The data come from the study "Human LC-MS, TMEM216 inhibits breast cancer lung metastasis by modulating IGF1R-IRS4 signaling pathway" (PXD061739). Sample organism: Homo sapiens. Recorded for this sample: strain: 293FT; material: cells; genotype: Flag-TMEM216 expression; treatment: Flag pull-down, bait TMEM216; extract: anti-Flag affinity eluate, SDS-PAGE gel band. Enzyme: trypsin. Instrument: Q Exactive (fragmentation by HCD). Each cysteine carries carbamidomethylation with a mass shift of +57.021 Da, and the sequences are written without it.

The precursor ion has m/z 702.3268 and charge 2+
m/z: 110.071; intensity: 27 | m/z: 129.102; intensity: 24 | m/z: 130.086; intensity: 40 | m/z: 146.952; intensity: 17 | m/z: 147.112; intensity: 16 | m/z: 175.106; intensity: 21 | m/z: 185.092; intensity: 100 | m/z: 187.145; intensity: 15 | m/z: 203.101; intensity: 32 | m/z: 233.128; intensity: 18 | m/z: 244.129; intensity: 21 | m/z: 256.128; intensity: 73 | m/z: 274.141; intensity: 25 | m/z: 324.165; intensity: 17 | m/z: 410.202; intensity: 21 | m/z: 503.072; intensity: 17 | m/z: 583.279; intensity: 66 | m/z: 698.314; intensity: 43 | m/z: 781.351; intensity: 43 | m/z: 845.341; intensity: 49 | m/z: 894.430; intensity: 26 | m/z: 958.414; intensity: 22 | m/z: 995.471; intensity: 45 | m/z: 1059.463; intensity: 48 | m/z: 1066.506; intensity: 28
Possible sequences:
  TTAATLM(+15.99)N(+0.98)AYSSR	99%
Modifications: oxidation on M7 and deamidation on N8; Molecular formula: C57H94N16O23S; Error: -0.6 ppm; Intensity explained: 70%; Backbone bonds with an ion: 7 of 12; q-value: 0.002; Protein: Kinesin-like protein KIF11 (KIF11, P52732); Organism: Homo sapiens; Observed mass: 1402.639 Da; Order not fixed by the main ion series: A9-R13
Fragment matches:
185.092,b2-H2O
256.128,b3-H2O
583.279,y5
845.341,y7
1059.463,y9
995.471,y9-CH4SO
698.314,y6
203.101,b2
1066.506,y10-CH4SO
894.430,y8-CH4SO
274.141,b3
958.414,y8
244.129,int TAA
175.106,a2